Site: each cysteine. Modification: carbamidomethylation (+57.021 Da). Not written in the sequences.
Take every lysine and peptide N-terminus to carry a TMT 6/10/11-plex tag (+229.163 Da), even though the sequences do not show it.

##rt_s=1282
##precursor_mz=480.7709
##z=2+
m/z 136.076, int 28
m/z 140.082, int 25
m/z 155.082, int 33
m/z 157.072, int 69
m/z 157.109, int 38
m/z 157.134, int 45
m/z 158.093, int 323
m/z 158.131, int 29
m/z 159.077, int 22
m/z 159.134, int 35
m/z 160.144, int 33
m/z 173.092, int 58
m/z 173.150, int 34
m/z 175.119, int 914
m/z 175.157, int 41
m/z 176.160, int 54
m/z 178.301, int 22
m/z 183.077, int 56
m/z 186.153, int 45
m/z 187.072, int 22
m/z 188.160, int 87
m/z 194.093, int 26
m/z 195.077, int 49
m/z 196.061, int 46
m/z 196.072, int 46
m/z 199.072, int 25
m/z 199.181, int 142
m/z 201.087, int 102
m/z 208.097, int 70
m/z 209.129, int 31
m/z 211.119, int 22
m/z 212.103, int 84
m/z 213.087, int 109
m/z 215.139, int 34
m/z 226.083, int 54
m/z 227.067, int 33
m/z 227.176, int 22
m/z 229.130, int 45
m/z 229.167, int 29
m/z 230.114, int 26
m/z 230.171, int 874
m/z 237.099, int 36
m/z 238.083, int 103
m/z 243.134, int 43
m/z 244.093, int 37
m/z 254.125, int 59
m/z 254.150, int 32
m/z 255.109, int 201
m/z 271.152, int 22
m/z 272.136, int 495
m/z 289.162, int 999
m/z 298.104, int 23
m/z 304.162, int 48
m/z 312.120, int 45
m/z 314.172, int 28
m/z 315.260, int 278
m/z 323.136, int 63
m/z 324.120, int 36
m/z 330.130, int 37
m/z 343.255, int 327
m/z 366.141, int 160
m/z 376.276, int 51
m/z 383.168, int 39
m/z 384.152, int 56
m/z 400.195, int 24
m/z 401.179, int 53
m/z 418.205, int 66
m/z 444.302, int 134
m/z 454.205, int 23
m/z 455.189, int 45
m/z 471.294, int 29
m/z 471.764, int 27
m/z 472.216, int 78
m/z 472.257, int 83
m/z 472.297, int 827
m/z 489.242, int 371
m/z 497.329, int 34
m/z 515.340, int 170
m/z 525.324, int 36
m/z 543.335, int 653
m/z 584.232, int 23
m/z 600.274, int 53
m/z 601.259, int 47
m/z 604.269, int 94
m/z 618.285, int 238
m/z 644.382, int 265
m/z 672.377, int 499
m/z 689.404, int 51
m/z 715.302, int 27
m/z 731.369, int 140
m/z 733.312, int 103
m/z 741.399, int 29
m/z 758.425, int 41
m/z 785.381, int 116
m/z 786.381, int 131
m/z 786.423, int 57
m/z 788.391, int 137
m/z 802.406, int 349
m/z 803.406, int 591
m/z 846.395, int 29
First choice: LEGGAER
Posterior probability: 0.60
Other candidates: none close
Observed mass: 959.527 Da
Peaks accounted for: y1-H2O (157.109), y1-NH3 (158.093), y1 (175.119), internal-EGG-H2O (226.083), intact tag (230.171), internal-EGG (244.093), y2 (304.162), a1 (315.260), b1 (343.255), a2 (444.302), precursor-H2O^2 (471.764), y5-NH3 (472.216), precursor-NH3^2 (472.257), b2 (472.297), y5 (489.242), y6-H2O (600.274), y6-NH3 (601.259), y6 (618.285), a6 (758.425), b6 (786.423)

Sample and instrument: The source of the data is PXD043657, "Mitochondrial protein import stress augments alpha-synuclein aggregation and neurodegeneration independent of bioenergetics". In terms of species, the sample is from Mus musculus. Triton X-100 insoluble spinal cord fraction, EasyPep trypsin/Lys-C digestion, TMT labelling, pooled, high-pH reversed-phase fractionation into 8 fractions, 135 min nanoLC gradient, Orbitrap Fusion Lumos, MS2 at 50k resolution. Experimental condition: material: spinal cord, Triton X-100 insoluble fraction; extract: 0.5% Triton X-100 insoluble fraction. Proteolysis: trypsin. Source instrument: Orbitrap Fusion Lumos.